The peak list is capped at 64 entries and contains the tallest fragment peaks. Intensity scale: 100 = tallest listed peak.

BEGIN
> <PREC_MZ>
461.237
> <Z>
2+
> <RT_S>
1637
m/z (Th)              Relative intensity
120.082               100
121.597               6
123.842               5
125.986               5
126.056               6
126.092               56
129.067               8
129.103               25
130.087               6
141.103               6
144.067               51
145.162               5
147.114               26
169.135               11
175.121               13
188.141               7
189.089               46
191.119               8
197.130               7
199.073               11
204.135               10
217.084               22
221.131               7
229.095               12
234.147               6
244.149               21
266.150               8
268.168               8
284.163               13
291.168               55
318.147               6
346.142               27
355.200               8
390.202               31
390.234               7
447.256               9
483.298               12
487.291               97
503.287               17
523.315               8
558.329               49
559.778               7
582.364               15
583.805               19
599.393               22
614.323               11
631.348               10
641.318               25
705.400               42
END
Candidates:
1. DTFAPVSGK [99%]
Modifications: none
Molecular formula: C41H64N10O14
Organism: Trichoplusia ni
Measured neutral mass: 920.459 Da
Fragment ions: immonium F at 120.082, y_1-H2O at 129.103, y_1-NH3 at 130.087, y_1 at 147.114, int(PV-CO) at 169.135, a_2 at 189.089, int(PV) at 197.130, b_2-H2O at 199.073, y_2 at 204.135, b_2 at 217.084, y_5++ at 244.149, int(PVS-H2O) at 266.150, int(APV) at 268.168, int(PVS) at 284.163, y_3 at 291.168, b_3-H2O at 346.142, int(APVS) at 355.200, y_4 at 390.234, y_5 at 487.291, y_6 at 558.329, y_7 at 705.400

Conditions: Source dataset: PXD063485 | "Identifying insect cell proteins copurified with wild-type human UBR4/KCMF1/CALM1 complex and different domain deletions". The sample is from Trichoplusia ni. Conditions of this sample: strain: High Five cells; material: purified recombinant human UBR4/KCMF1/CALM1 complex with copurified insect proteins; extract: HisTrap affinity and size-exclusion purification. Proteins were proteolysed with trypsin. Measured on Orbitrap Exploris 480 (HCD).